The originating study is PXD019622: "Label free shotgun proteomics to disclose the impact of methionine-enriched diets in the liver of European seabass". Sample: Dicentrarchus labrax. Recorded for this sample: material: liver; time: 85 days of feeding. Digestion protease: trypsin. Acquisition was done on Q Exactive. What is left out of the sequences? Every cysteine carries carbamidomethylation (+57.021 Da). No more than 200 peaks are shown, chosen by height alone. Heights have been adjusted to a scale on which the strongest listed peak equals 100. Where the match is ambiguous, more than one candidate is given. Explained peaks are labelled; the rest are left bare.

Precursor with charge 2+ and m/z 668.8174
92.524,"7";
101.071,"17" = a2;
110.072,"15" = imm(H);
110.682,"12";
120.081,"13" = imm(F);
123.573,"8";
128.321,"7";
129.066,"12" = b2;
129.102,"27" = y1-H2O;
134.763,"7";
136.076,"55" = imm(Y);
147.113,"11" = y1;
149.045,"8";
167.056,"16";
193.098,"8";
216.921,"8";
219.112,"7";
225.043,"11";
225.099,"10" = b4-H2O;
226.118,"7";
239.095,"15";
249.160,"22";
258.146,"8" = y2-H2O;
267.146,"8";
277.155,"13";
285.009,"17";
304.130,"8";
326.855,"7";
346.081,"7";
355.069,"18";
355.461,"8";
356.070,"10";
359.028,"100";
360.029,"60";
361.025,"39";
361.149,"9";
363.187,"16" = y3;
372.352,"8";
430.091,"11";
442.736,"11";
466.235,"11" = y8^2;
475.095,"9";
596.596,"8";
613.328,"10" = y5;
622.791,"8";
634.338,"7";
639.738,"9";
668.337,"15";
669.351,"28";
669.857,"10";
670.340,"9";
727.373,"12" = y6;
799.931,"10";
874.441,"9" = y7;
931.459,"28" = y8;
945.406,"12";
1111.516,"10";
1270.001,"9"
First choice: GAGGYGFNLHSEK
How sure: high
Molecular formula: C59H85N17O19
Calculated monoisotopic mass: 1335.6208 Da
Precursor error: -0.4 ppm
Explained intensity: 29%
Bonds covered: 7 of 12
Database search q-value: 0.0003
Protein match: Na(+)/H(+) exchange regulatory cofactor NHE-RF (nherf1a, A0A8P4JZQ7)
Taxon: Dicentrarchus labrax
Residues the ladder does not order: G1-A2, G3-Y5, L9-H10, S11-E12